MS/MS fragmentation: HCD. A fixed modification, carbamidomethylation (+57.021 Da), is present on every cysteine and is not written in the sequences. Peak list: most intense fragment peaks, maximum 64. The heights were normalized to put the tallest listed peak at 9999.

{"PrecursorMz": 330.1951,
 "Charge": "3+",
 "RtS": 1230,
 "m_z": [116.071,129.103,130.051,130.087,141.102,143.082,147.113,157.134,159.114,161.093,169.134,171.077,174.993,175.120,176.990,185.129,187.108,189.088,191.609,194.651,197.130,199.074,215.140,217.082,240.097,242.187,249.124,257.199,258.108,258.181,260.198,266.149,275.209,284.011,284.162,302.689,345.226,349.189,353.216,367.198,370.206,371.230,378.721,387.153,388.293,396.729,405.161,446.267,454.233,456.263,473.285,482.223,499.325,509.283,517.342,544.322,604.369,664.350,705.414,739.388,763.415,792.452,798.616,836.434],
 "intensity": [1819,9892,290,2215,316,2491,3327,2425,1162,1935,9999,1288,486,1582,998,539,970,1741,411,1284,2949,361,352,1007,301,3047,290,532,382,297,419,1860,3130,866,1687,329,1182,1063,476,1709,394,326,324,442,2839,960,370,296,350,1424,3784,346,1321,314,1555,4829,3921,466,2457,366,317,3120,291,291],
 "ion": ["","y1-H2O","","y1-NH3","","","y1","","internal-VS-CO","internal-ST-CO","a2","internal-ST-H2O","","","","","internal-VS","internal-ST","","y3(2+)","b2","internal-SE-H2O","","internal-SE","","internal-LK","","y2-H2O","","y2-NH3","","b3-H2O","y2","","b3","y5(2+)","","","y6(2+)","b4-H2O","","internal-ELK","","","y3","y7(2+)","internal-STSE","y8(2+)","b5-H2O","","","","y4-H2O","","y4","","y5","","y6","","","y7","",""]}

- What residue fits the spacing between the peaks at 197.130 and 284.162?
  The difference is 87.032, which corresponds to serine (S), residue mass 87.032.

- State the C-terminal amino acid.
  Lysine (K).

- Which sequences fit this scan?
  PVSTSELKK
Posterior probability: 99%

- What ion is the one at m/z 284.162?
  The annotation at m/z 284.162 is b3, which stands for the first 3 residues (PVS), charge 1+.

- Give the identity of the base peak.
  Peak m/z 169.134 -> a2: the first 2 residues (PV), charge 1+, minus CO.

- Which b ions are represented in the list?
  b2 and b3.

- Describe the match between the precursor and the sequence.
  Calc. m/z 330.1940, error +3.4 ppm.